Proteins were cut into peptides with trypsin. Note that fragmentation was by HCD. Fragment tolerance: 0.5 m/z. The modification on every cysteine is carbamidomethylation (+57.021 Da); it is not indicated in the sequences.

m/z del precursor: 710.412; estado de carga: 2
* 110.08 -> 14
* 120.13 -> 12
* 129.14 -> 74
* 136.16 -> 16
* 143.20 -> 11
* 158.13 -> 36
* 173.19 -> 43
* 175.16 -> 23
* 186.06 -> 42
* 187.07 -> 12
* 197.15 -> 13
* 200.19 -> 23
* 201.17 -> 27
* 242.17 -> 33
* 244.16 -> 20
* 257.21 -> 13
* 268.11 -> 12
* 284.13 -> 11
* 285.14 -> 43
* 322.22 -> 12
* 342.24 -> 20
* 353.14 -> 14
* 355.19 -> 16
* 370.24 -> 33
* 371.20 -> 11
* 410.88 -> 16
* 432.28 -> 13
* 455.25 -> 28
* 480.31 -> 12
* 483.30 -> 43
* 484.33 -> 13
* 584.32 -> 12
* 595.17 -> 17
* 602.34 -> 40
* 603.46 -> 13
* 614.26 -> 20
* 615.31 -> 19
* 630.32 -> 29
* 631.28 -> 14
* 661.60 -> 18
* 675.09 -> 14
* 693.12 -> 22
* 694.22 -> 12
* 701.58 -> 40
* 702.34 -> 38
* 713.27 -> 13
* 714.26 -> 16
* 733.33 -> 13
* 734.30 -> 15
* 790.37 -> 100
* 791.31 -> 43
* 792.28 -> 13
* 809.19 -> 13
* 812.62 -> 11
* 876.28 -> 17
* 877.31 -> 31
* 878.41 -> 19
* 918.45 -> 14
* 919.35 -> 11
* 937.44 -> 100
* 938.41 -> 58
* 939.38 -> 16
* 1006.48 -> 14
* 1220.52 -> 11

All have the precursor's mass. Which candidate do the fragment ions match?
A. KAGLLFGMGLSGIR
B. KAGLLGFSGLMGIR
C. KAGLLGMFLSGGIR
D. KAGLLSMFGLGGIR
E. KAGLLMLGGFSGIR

Choose A, KAGLLFGMGLSGIR. In terms of matched b and y ions, the counts are 12 for A, 8 for B, 8 for C, 8 for D and 10 for E.

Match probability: 0.99
Ion assignments: 120.13 [F immonium], 175.16 [y1], 200.19 [b2], 257.21 [b3], 342.24 [a4], 353.14 [b4-NH3], 370.24 [b4], 371.20 [b4 isotope], 432.28 [y4], 455.25 [a5], 483.30 [b5], 484.33 [b5 isotope], 584.32 [y6-H2O], 602.34 [y6], 603.46 [y6 isotope], 630.32 [b6], 631.28 [b6 isotope], 701.58 [precursor-H2O++], 733.33 [y7], 790.37 [y8], 791.31 [y8 isotope], 937.44 [y9], 938.41 [y9 isotope], 1220.52 [y12]